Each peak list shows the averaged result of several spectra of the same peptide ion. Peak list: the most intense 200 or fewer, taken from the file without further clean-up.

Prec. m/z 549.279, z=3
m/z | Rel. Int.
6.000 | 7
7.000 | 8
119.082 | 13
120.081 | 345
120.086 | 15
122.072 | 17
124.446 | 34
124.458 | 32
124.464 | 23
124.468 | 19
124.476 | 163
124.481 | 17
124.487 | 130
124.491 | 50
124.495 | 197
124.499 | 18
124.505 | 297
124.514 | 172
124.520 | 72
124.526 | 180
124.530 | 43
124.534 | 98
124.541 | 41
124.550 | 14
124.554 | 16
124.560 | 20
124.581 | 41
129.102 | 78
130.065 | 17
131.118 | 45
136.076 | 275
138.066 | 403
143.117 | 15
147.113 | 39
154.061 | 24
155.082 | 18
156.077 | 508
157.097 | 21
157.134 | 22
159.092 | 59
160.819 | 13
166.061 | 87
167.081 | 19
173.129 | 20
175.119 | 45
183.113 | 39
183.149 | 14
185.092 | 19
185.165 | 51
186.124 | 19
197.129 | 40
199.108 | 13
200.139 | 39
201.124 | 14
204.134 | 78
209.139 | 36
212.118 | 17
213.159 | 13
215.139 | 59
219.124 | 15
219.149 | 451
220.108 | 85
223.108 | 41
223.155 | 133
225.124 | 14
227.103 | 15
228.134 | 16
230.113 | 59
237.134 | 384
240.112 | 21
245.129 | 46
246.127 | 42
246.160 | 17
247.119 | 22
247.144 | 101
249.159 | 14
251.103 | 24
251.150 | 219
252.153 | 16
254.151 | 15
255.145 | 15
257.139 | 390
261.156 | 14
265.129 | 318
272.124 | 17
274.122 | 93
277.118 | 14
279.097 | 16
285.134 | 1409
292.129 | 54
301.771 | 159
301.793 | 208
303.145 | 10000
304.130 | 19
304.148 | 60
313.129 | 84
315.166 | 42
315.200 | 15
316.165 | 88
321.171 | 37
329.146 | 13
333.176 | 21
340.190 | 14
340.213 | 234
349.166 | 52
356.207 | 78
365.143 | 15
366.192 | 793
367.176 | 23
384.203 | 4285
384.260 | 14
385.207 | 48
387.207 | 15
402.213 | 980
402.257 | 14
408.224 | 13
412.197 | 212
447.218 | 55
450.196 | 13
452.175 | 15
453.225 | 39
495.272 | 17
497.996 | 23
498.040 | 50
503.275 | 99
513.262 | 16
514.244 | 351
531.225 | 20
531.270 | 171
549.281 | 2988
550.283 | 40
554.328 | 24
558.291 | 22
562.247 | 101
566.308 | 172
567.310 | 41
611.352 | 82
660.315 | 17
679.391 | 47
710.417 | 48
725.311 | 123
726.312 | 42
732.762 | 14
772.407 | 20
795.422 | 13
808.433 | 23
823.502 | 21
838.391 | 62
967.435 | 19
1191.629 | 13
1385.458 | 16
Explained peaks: 147.113 = y1+ +K | 204.134 = y2+ +G | 333.176 = y3+ +E | 447.218 = y4+ +N | 562.247 = y5+ +D | 725.311 = y6+ +Y | 838.391 = y7+ +L | 967.435 = y8+ +E | 251.150 = b2+ +HI | 495.272 = b4+ +PF | 566.308 = b5+ +A | 679.391 = b6+ +I | 808.433 = b7+ +E | 129.102 = y1-H2O+ | 186.124 = y2-H2O+ | 315.166 = y3-H2O+ | 223.155 = a2+ | 549.281 = parent+++ | 120.081 = imm. F | 136.076 = imm. Y | 252.153 = b2+ M+1 | 567.310 = b5+ M+1 | 726.312 = y6+ M+1
Sequence: HIPFAIELYDNEGK, probability 0.90
Chemical formula: C76H112N18O23; Matched intensity: 16%; Cleavages seen: 11 of 13; Order taken from the database: H1-I2, P3-F4

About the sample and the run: The sample is from Escherichia coli. The peptide ions were fragmented by HCD.